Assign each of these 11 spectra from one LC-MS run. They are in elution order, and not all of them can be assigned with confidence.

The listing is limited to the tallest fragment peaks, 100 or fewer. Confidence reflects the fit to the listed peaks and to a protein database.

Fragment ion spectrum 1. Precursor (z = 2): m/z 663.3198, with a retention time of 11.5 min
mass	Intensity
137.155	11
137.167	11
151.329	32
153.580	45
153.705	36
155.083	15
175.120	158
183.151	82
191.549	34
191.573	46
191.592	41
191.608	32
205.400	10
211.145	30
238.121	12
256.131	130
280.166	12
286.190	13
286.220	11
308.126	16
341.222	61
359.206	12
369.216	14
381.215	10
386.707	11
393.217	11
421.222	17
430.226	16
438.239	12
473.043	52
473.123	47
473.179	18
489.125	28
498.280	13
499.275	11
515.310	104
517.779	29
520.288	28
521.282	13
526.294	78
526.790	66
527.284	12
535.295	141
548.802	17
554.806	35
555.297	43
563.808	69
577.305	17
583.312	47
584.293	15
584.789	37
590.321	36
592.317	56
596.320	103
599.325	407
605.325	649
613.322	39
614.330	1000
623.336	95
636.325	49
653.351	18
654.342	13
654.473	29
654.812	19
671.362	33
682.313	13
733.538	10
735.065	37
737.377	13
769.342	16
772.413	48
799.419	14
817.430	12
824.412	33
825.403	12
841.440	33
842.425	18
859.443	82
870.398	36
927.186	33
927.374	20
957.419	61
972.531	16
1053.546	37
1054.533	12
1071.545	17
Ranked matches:
1. TGPLSTSS(+79.97)PSRR - 0.90
2. TGPLSTS(+79.97)SPSRR - 0.10
Positional isomers that this scan does not fully resolve.
Fragment annotation for the first candidate: y1 = 175.120; y4 = 515.310; y5 = 682.313; y6 = 769.342; y7 = 870.398; y8 = 957.419; y10(2+) = 584.293; b3 = 256.131; b4 = 369.216; y4-NH3 = 498.280; y6-H3PO4 = 671.362; y7-H3PO4 = 772.413; y7-H3PO4(2+) = 386.707; y8-H3PO4 = 859.443; y8-H3PO4(2+) = 430.226; y9-H3PO4 = 972.531; y10-H3PO4(2+) = 535.295; y11-H3PO4(2+) = 563.808; b3-H2O = 238.121; b5-H2O = 438.239; b11-H3PO4 = 1053.546; a4 = 341.222; prec-H3PO4(2+) = 614.330; prec-NH3(2+) = 654.812; internal GP = 155.083; internal PL-CO = 183.151; internal PL = 211.145

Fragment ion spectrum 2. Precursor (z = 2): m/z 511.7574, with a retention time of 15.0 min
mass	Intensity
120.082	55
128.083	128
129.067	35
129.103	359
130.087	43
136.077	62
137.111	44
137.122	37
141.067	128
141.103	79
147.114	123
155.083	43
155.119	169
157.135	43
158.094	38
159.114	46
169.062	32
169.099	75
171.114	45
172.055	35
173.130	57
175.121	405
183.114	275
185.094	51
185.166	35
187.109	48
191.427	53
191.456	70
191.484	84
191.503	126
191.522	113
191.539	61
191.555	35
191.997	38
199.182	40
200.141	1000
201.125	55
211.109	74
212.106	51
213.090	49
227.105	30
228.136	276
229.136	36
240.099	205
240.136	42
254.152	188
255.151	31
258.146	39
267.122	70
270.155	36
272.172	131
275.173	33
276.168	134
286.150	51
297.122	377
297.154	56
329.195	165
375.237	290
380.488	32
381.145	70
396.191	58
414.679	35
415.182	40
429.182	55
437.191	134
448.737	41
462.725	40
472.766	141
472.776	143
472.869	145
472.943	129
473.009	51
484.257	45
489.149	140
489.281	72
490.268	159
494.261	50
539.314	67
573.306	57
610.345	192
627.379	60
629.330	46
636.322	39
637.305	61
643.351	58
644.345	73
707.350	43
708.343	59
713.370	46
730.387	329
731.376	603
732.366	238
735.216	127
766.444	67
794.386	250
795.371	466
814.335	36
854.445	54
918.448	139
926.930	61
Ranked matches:
1. NLSAM(+15.99)N(+0.98)VTR - 0.99
Fragment annotation: y1 = 175.121; y2 = 276.168; y3 = 375.237; y4 = 490.268; y5 = 637.305; y6 = 708.343; y7 = 795.371; b2 = 228.136; y1-NH3 = 158.094; y5-CH4SO = 573.306; y6-CH4SO = 644.345; y7-CH4SO = 731.376; b2-NH3 = 211.109; b3-H2O = 297.154; a2 = 200.141

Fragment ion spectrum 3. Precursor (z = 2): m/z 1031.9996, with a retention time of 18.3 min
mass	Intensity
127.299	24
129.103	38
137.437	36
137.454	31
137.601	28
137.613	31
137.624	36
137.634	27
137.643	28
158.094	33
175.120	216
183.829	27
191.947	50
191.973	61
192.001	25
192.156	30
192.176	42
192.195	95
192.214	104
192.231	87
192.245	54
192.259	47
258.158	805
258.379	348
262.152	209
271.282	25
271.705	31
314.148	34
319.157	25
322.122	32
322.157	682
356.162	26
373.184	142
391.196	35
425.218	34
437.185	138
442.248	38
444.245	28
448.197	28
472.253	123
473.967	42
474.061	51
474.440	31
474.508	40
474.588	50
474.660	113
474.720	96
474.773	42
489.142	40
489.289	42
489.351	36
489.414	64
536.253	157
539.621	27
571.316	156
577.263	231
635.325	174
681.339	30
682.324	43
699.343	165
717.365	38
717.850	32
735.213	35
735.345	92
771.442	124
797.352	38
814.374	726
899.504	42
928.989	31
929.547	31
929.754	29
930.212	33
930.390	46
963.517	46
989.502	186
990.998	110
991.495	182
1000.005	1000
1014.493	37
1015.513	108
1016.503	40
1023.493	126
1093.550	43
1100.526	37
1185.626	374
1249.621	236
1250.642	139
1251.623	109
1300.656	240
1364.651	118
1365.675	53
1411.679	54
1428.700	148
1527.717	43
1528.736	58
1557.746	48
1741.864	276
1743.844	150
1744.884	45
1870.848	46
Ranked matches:
1. KAGGQEQN(+0.98)GTQQSIVVDM(+15.99)R - 0.85
Fragment annotation: y1 = 175.120; y2 = 322.157; y3 = 437.185; y4 = 536.253; y5 = 635.325; y8 = 963.517; y11 = 1249.621; y12 = 1364.651; b5 = 442.248; b7 = 699.343; b8 = 814.374; b11 = 1100.526; b14 = 1428.700; b15 = 1527.717; b17 = 1741.864; y1-NH3 = 158.094; y2-CH4SO = 258.158; y3-CH4SO = 373.184; y4-CH4SO = 472.253; y7-CH4SO = 771.442; y8-CH4SO = 899.504; y11-CH4SO = 1185.626; y12-CH4SO = 1300.656; b5-NH3 = 425.218; b7-H2O = 681.339; b7-NH3 = 682.324; b8-NH3 = 797.352; b14-NH3 = 1411.679; b18-H2O = 1870.848; prec-CH4SO(2+) = 1000.005; prec-NH3(2+) = 1023.493; internal AGGQ = 314.148

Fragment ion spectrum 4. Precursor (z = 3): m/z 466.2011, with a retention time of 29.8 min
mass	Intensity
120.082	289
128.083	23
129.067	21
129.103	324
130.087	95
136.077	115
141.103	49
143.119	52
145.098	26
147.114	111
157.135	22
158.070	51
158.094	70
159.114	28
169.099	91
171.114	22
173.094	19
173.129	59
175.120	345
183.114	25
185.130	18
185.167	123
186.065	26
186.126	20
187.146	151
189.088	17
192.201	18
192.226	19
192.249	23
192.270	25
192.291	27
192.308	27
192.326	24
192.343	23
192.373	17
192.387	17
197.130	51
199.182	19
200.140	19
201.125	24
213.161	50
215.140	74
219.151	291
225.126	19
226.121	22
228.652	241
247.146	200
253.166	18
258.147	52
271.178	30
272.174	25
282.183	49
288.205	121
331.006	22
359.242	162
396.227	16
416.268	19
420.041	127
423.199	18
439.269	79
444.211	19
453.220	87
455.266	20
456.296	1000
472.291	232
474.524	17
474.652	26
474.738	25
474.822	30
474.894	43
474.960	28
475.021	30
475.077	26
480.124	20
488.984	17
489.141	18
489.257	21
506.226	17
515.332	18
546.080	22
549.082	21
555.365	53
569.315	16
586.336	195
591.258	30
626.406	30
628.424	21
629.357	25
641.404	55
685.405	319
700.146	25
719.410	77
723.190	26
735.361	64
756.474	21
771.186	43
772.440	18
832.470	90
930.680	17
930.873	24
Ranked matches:
1. SEM(+15.99)EPGAAVPALR plus an iron(III) ion in place of three protons (+52.911 Da), site not determined - 0.55
2. SEMEP(+15.99)GAAVPALR and an iron(III) ion in place of three protons (+52.911 Da), position not fixed by the fragments - 0.30
Positional isomers that this scan does not fully resolve.
Fragment annotation for the first candidate: y1 = 175.120; y2 = 288.205; y3 = 359.242; y4 = 456.296; y4(2+) = 228.652; y5 = 555.365; y6 = 626.406; b4 = 546.080; b6 = 700.146; b7 = 771.186; y1-NH3 = 158.094; y2-NH3 = 271.178; y4-NH3 = 439.269; a2 = 189.088; internal PGA = 226.121; internal PAL = 282.183; internal PGAAV = 396.227

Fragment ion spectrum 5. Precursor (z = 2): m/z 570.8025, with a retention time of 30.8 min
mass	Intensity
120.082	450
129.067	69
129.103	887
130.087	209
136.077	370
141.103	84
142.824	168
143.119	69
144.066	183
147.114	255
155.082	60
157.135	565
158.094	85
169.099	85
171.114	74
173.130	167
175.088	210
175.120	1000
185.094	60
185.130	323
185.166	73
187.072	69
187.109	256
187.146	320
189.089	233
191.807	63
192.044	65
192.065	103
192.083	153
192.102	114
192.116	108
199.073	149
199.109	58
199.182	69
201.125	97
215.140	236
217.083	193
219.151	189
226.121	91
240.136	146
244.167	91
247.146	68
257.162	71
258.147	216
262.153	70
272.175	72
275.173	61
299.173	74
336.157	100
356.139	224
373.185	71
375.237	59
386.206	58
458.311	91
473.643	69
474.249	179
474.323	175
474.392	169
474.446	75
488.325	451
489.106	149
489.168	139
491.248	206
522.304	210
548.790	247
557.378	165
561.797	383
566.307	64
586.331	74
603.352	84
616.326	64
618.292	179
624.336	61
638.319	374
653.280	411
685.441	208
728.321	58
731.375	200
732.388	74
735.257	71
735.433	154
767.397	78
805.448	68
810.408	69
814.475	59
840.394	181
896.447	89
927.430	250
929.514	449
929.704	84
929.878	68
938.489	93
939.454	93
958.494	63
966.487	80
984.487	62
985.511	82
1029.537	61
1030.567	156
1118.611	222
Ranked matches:
1. AIETTDIISR and a sodium ion in place of a proton (+21.982 Da), position not fixed by the fragments - 0.90
Fragment annotation: y1 = 175.120; y2 = 262.153; y3 = 375.237; y4 = 488.325; y5 = 603.352; y7 = 805.448; b2 = 185.130; b3 = 336.157; b6 = 653.280; b9 = 966.487; y1-NH3 = 158.094; y5-NH3 = 586.331; y8-NH3 = 939.454; a2 = 157.135; a9 = 938.489; prec-H2O(2+) = 561.797

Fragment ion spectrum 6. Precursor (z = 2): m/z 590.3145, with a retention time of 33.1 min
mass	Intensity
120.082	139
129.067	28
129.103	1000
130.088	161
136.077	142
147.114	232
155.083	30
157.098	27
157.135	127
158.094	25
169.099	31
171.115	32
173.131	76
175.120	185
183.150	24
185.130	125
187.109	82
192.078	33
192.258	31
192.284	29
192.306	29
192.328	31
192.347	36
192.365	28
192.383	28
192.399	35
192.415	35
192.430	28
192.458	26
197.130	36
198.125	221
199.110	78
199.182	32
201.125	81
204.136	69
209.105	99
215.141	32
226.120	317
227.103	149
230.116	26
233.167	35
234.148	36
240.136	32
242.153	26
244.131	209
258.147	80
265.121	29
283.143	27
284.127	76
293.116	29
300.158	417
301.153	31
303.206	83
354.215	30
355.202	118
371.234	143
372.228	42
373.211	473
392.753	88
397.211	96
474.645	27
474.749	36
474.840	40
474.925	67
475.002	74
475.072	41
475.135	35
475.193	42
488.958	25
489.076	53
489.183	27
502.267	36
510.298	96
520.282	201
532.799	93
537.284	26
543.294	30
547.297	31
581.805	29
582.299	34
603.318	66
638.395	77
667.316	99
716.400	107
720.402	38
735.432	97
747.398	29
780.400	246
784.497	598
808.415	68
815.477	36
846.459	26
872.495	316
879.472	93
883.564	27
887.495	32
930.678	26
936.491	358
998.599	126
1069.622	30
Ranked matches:
1. N(+0.98)KGVLM(+15.99)FPEK - 0.98
Fragment annotation: y1 = 147.114; y3 = 373.211; y4 = 520.282; y5 = 667.316; y6 = 780.400; y7 = 879.472; y8 = 936.491; y9(2+) = 532.799; b2 = 244.131; b3 = 301.153; y1-H2O = 129.103; y1-NH3 = 130.088; y2-H2O = 258.147; y3-H2O = 355.202; y4-H2O = 502.267; y5-CH4SO = 603.318; y6-CH4SO = 716.400; y7-CH4SO = 815.477; y8-CH4SO = 872.495; b2-H2O = 226.120; b2-NH3 = 227.103; b3-H2O = 283.143; b3-NH3 = 284.127; prec-NH3(2+) = 581.805; imm. F = 120.082

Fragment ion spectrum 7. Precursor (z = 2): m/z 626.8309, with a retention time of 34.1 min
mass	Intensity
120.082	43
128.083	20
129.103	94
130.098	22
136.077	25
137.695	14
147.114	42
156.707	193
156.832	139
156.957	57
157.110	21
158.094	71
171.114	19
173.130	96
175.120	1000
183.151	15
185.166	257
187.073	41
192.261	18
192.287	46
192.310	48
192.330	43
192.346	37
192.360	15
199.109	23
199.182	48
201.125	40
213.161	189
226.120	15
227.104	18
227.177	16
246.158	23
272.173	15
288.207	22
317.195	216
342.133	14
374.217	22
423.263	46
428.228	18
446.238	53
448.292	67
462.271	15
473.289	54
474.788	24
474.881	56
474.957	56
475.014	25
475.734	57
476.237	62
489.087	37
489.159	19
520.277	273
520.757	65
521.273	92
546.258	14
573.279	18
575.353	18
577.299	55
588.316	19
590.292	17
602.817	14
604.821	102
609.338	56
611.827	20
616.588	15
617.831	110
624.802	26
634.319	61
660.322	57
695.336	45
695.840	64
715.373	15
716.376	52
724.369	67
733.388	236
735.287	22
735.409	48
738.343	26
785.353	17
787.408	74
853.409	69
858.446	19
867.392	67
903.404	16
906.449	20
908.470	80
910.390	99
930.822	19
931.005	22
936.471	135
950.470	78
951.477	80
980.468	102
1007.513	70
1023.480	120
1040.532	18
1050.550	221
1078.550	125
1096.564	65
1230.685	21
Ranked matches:
1. VLLGDVSTEAAR plus a sodium ion in place of a proton (+21.982 Da), site not determined - 0.90
Fragment annotation: y1 = 175.120; y2 = 246.158; y3 = 317.195; y4 = 446.238; y6 = 634.319; y7 = 733.388; y10(2+) = 520.757; y11(2+) = 577.299; b2 = 213.161; b5 = 520.277; b9 = 936.471; b10 = 1007.513; b11 = 1078.550; y1-H2O = 157.110; y1-NH3 = 158.094; y4-H2O = 428.228; y7-H2O = 715.373; y9-NH3 = 910.390; y10-NH3 = 1023.480; a2 = 185.166; a9 = 908.470; a11 = 1050.550; prec-H2O(2+) = 617.831; internal LG = 171.114; internal LL-CO = 199.182; internal LL = 227.177

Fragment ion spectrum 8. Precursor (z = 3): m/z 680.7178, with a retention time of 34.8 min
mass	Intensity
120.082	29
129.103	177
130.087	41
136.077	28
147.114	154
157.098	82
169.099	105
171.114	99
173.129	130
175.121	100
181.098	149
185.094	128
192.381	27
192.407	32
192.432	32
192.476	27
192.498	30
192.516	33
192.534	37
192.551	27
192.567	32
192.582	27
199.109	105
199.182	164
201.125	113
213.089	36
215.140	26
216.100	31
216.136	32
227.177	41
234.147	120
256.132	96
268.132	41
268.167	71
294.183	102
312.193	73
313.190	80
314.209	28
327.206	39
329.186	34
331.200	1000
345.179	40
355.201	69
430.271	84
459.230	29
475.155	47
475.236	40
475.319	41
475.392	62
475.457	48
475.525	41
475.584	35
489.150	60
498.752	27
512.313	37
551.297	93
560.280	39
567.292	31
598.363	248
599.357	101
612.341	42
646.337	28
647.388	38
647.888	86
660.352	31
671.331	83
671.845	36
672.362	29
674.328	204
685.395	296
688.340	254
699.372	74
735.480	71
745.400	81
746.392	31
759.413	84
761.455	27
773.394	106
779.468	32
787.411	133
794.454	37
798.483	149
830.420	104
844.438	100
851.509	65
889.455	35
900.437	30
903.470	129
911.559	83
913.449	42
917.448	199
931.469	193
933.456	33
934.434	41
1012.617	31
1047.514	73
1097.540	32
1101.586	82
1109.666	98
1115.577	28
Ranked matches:
1. SR(+14.02)GGTSQVGSPTLLSPAVPSK - 0.75
Fragment annotation: y1 = 147.114; y2 = 234.147; y3 = 331.200; y4 = 430.271; y6 = 598.363; y7 = 685.395; y8 = 798.483; y9 = 911.559; y10 = 1012.617; y11 = 1109.666; b6 = 560.280; b7 = 688.340; b8 = 787.411; b9 = 844.438; b10 = 931.469; y1-H2O = 129.103; y1-NH3 = 130.087; y2-H2O = 216.136; y3-H2O = 313.190; y3-H2O(2+) = 157.098; b10-H2O = 913.449; a7 = 660.352; a8 = 759.413; a10 = 903.470; internal GGT = 216.100; internal SPA = 256.132; internal PAV = 268.167; internal PTL-H2O = 294.183; internal PTL = 312.193; internal LLS = 314.209; internal SPAV = 355.201; internal PTLLS = 512.313

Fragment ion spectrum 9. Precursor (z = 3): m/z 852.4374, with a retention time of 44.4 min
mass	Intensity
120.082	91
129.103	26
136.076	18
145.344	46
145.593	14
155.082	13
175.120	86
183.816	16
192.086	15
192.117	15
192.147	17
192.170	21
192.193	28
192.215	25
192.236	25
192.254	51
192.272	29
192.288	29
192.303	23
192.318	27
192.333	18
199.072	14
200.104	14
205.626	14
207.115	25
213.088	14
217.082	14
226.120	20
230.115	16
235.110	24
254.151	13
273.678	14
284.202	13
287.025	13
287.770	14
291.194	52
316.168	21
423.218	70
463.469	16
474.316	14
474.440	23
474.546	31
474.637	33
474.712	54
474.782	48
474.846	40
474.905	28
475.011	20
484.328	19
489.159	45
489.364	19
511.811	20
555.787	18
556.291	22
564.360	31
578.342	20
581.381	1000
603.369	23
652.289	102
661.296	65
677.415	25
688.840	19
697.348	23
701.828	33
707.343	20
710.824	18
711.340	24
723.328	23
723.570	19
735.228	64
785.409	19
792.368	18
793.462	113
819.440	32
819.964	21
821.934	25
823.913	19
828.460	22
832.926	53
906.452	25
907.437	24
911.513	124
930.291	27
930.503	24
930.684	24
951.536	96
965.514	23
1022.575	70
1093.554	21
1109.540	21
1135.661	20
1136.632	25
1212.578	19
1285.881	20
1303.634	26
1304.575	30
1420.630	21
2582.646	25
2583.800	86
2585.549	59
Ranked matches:
1. QASEPAHSVNGEGGVLASAPDPPVLR - 0.90
Fragment annotation: y1 = 175.120; y4 = 484.328; y5 = 581.381; y5(2+) = 291.194; y7 = 793.462; y9 = 951.536; y10 = 1022.575; y11 = 1135.661; b2 = 200.104; b9 = 907.437; b14(2+) = 661.296; b15(2+) = 710.824; y5-NH3 = 564.360; b14-NH3 = 1304.575; b14-H2O(2+) = 652.289; b15-H2O(2+) = 701.828; internal SE-H2O = 199.072; internal PD = 213.088; internal SE = 217.082; internal ASA = 230.115

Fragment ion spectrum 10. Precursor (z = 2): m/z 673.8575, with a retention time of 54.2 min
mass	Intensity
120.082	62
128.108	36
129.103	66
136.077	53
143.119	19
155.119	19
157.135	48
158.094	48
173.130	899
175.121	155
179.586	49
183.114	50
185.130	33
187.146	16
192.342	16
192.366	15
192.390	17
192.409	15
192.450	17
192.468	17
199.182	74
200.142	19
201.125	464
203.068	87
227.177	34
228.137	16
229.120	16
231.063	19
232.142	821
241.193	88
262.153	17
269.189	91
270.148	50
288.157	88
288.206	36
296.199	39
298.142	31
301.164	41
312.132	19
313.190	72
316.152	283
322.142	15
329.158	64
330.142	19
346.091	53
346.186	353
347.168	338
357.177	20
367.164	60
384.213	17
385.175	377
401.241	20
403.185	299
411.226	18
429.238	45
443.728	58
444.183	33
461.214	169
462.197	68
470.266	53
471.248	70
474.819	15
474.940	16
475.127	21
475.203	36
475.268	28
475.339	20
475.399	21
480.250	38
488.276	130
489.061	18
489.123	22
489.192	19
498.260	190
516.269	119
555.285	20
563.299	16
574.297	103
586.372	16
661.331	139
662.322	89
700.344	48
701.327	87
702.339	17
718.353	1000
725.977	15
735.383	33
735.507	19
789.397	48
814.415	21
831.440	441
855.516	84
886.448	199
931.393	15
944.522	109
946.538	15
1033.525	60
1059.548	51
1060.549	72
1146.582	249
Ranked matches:
1. SISDLIGSLNN(+0.98)GR - 0.95
Fragment annotation: y1 = 175.121; y2 = 232.142; y3 = 347.168; y4 = 461.214; y5 = 574.297; y6 = 661.331; y7 = 718.353; y8 = 831.440; y9 = 944.522; y10 = 1059.548; y11 = 1146.582; b2 = 201.125; b3 = 288.157; b4 = 403.185; b5 = 516.269; y1-NH3 = 158.094; y3-H2O = 329.158; y3-NH3 = 330.142; y4-NH3 = 444.183; y7-H2O = 700.344; y7-NH3 = 701.327; y8-NH3 = 814.415; b2-H2O = 183.114; b3-H2O = 270.148; b4-H2O = 385.175; b5-H2O = 498.260; a2 = 173.130; a5 = 488.276; internal LI-CO = 199.182; internal LN-CO = 200.142; internal SD = 203.068; internal LI = 227.177; internal LN = 228.137; internal DL = 229.120; internal ISD-H2O = 298.142; internal ISD = 316.152; internal ISDL = 429.238

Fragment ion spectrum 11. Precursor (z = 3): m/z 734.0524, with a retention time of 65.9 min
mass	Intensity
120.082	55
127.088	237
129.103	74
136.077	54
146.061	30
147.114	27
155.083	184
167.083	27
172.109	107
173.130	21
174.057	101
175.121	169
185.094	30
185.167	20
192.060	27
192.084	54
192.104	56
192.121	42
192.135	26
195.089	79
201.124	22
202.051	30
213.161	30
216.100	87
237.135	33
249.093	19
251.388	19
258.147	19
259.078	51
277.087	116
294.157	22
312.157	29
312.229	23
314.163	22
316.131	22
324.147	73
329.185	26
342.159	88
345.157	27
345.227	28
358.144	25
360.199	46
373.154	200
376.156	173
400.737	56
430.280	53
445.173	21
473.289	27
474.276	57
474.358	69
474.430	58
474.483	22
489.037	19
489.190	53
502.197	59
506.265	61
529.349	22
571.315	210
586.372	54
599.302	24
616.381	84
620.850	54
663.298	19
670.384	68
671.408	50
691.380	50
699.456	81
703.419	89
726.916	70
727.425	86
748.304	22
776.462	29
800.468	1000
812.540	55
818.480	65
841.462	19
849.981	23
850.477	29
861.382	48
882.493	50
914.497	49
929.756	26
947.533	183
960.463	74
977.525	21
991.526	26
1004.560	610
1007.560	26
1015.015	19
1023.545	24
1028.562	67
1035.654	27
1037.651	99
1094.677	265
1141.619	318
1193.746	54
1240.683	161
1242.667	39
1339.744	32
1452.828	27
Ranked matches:
1. GPW(+31.99)EM(+15.99)VLVVHGFPSSVAALR - 0.90
Fragment annotation: y1 = 175.121; y4 = 430.280; y5 = 529.349; y6 = 616.381; y7 = 703.419; y8 = 800.468; y8(2+) = 400.737; y9 = 947.533; y9(2+) = 474.276; y10 = 1004.560; y11 = 1141.619; y11(2+) = 571.315; y12 = 1240.683; y12(2+) = 620.850; y13 = 1339.744; y13(2+) = 670.384; y14 = 1452.828; y14(2+) = 726.916; y15(2+) = 776.462; y16(2+) = 849.981; y17(2+) = 914.497; y18(2+) = 1023.545; b2 = 155.083; b3 = 373.154; b4 = 502.197; b6 = 748.304; b7 = 861.382; b8 = 960.463; y16-NH3(2+) = 841.462; y18-NH3(2+) = 1015.015; a2 = 127.088; a3 = 345.157; internal PS-H2O = 167.083; internal PS = 185.094; internal VL-CO = 185.167; internal HG = 195.089; internal VL = 213.161; internal VH = 237.135; internal EM(+15.99)-CO = 249.093; internal SVA = 258.147; internal EM(+15.99)-H2O = 259.078; internal EM(+15.99) = 277.087; internal VHG = 294.157; internal VLV = 312.229; internal PW(+31.99) = 316.131; internal SVAA = 329.185; internal HGF = 342.159; internal EM(+15.99)V-H2O = 358.144; internal M(+15.99)VL = 360.199; internal EM(+15.99)V = 376.156; internal PW(+31.99)E = 445.173; imm. F = 120.082; y16(2+) 13C = 850.477

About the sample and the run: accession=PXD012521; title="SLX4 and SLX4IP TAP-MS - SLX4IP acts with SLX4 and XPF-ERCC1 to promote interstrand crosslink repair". Taxonomy: Homo sapiens. The sample: strain: HEK293T; material: cells; treatment: mitomycin C; dose: 100 ng/ml; time: 24 h; extract: tandem affinity purification (streptavidin and S-protein beads). enzyme=trypsin. Spectra from Q Exactive, fragmentation method HCD.